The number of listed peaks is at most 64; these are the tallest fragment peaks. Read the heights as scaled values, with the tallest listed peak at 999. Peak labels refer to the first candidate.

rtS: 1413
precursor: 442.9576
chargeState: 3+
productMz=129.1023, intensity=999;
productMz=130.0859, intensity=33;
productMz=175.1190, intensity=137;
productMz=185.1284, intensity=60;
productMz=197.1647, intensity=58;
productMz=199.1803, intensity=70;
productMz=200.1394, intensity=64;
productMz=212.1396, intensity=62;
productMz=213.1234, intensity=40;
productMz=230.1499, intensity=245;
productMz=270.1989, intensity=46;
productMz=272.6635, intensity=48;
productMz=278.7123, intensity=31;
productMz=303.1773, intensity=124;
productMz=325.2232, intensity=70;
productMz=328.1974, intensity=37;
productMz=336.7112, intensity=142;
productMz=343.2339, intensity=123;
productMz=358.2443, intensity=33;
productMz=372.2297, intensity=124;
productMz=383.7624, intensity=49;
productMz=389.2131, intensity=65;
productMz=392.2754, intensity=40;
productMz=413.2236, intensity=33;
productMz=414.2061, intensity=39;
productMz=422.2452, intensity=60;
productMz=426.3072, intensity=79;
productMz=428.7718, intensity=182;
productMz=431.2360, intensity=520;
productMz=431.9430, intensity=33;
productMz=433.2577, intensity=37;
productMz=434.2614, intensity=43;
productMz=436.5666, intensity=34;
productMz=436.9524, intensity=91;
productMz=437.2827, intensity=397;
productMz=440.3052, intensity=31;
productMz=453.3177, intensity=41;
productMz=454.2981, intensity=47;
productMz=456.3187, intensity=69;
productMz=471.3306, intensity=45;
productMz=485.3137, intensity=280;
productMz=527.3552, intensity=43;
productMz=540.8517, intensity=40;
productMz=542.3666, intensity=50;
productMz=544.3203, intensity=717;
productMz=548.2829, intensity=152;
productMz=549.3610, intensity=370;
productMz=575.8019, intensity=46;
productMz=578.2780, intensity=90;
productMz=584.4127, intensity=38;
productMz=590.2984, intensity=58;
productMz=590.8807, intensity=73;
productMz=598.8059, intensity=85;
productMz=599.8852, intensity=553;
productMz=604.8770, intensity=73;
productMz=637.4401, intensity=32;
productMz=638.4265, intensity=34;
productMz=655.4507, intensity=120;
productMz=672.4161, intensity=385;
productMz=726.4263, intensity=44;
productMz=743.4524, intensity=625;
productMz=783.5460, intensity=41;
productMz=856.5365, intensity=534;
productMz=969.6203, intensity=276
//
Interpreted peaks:
175.1190: y1
303.1773: y2
431.2360: y3
544.3203: y4
272.6635: y4^2
672.4161: y5
336.7112: y5^2
743.4524: y6
372.2297: y6^2
856.5365: y7
428.7718: y7^2
969.6203: y8
485.3137: y8^2
549.3610: y9^2
599.8852: y10^2
230.1499: b2
358.2443: b3
471.3306: b4
584.4127: b5
655.4507: b6
783.5460: b7
392.2754: b7^2
413.2236: y3-18
414.2061: y3-17
328.1974: y5-17^2
726.4263: y6-17
540.8517: y9-17^2
590.8807: y10-18^2
212.1396: b2-18
213.1234: b2-17
453.3177: b4-18
454.2981: b4-17
637.4401: b6-18
638.4265: b6-17
383.7624: b7-17^2
440.3052: b8-17^2
436.9524: precursor-18^3
437.2827: precursor-17^3
185.1284: internal IA
200.1394: internal AK
325.2232: internal TKI-18
343.2339: internal TKI
426.3072: internal KIIA
456.3187: internal TKII
Candidate sequences:
1. KTKIIAKIQQR | 99%
Mods: none; Formula: C59H111N19O15; Calculated mass: 1325.8507 Da; Precursor error: +0.2 ppm; Explained intensity: 77%; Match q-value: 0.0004; Species: Homo sapiens; Measured neutral mass: 1325.851 Da

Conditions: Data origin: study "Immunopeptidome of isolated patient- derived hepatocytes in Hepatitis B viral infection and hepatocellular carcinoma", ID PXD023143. Source organism: Homo sapiens. The sample: extract: HLA-I bound peptides (immunoprecipitation). Prep note: protease digestion skipped. The peptide ions were fragmented by HCD; the mass spectrometer was Orbitrap Fusion Lumos.